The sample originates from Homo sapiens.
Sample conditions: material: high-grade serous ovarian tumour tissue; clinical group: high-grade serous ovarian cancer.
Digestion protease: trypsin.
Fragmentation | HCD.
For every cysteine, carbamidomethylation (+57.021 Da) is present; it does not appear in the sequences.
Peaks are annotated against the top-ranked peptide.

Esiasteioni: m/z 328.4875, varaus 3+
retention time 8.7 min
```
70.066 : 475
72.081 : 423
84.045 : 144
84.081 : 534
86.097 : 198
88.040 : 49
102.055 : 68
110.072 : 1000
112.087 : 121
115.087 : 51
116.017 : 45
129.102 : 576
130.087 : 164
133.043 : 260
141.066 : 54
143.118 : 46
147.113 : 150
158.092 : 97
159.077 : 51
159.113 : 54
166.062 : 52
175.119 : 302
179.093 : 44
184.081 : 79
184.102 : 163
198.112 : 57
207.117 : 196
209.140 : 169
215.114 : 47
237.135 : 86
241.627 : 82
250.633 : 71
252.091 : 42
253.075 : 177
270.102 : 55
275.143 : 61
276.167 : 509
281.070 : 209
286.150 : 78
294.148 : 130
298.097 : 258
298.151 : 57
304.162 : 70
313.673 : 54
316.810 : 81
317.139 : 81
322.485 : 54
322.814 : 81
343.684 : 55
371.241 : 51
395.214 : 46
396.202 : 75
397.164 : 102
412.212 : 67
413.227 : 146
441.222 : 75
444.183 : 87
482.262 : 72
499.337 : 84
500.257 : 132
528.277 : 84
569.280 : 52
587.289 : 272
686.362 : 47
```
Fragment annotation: 72.08 imm. V, 110.07 imm. H, 112.09 imm. R-NH3, 133.04 a(1), 158.09 y(1)-NH3, 175.12 y(1), 198.11 y(3)-H2O++, 207.12 y(3)++, 209.14 int. HV-CO, 237.14 int. HV, 241.63 y(4)-H2O++, 250.63 y(4)++, 270.10 a(2), 275.14 y(7)+++, 276.17 y(2), 294.15 y(5)++, 298.10 b(2), 322.49 p-H2O+++, 322.81 p-NH3+++, 343.68 y(6)++, 395.21 y(3)-H2O, 396.20 y(3)-NH3, 397.16 b(3), 412.21 y(7)++, 413.23 y(3), 500.26 y(4), 569.28 y(5)-H2O, 587.29 y(5), 686.36 y(6)
Top hit: CHVSSHTR
Match probability: 0.99
Also possible: n/a
Calculated mass: 982.4403 Da
Source protein: Sickle tail protein homolog (KIAA1217, Q5T5P2)
Residues whose order the peaks leave open: none